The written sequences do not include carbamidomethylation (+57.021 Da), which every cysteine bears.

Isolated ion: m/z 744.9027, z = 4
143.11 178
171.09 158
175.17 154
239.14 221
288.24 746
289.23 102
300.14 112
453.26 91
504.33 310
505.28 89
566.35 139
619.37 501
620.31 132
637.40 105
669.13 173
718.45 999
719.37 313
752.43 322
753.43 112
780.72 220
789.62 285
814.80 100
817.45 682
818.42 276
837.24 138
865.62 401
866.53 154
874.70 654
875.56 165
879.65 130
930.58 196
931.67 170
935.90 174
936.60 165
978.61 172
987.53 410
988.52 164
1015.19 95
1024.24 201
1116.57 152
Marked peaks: 175.17 is y1, 288.24 is y2, 504.33 is y4, 619.37 is y5, 718.45 is y6, 817.45 is y7, 930.58 is y8, 987.53 is y9, 1116.57 is y10, 239.14 is b2, 453.26 is b4, 566.35 is b5, 637.40 is b6, 752.43 is b7, 865.62 is b8, 978.61 is b9, 669.13 is b12^2+, 789.62 is b15^2+, 874.70 is b17^2+, 1024.24 is b20^2+, 837.24 is b16-H2O^2+, 1015.19 is b20-H2O^2+, 505.28 is y4 isotope, 620.31 is y5 isotope, 719.37 is y6 isotope, 753.43 is b7 isotope, 818.42 is y7 isotope, 866.53 is b8 isotope, 988.52 is y9 isotope
Putative IDs:
* HTTLLADLLDKDPGSLGLEGLVVDTDLR (secure)
Modifications: none
Chemical formula: C130H218N34O45
Calculated mass: 2975.5815 Da
Precursor error: +0.1 ppm
Intensity explained: 83%
Backbone bonds with an ion: 19 of 27
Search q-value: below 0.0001
Source protein: Aminopeptidase N (MSMEI_4573, I7FI17)
Position in protein: 667-694

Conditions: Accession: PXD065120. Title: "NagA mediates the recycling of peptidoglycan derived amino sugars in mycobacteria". The biological material was derived from Mycolicibacterium smegmatis. Digestion of the proteins employed trypsin. Instrument: Orbitrap Fusion. Fragment tolerance: 0.5 m/z.